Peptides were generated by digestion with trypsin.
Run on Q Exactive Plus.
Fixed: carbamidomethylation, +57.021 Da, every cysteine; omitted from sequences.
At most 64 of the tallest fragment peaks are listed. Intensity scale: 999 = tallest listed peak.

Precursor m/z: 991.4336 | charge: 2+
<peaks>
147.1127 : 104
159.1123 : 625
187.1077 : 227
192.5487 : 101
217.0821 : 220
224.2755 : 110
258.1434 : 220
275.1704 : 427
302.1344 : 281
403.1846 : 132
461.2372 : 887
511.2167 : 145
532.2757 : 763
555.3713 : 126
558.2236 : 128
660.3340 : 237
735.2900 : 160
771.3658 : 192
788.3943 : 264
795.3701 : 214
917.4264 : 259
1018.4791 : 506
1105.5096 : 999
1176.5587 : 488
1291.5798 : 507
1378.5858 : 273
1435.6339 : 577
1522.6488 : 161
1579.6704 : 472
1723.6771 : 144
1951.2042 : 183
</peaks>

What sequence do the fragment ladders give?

Given a precursor m/z of 991.4336 and a charge of 2+, the neutral mass equals 1980.853 Da.

The y series is read from the C-terminus and starts from water plus a proton (19.018):
y1 147.1127: +128.0949 = K
y2 275.1704: +128.0577 = Q
y 461.2372: +186.0668 = a gap that may be W, or A + D, or E + G (this step gives no order)
y 532.2757: +71.0385 = A
y 660.3340: +128.0583 = Q
y 788.3943: +128.0603 = Q
y 917.4264: +129.0321 = E
y 1018.4791: +101.0527 = T
y 1105.5096: +87.0305 = S
y 1176.5587: +71.0491 = A
y 1291.5798: +115.0211 = D
y 1435.6339: +144.0541 = a gap that may be G + S (this step gives no order)
y 1522.6488: +87.0149 = S
y 1579.6704: +57.0216 = G
Step from the last y ion to MH+: 402.19 = residues not identified by this step

b ladder, starting at 1.007 for a proton, read from the N-terminus:
b2 187.1077: +186.1004 = a gap that may be S + V (this step gives no order)
b3 302.1344: +115.0267 = D
b4 403.1846: +101.0502 = T

What the steps support is <gap 186.1004>DTGS<gap 144.0541>DASTEQQA<gap 186.0668>QK; they leave the rest open.

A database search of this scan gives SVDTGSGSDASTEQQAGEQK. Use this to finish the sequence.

186.1004 = SV (calculated 186.100)
144.0541 = GS (calculated 144.053)
186.0668 = GE (calculated 186.064)
Whole peptide: calculated 1980.851 Da, measured 1980.853.

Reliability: 99%
Fragment annotation:
1105.5096: y10
461.2372: y4
532.2757: y5
159.1123: a2
1435.6339: y14
1291.5798: y12
1018.4791: y9
1176.5587: y11
1579.6704: y16
275.1704: y2
302.1344: b3
1378.5858: y13
788.3943: y7
917.4264: y8
660.3340: y6
187.1077: b2
258.1434: y2-NH3
217.0821: int DT
771.3658: y7-NH3
1522.6488: y15
403.1846: b4
147.1127: y1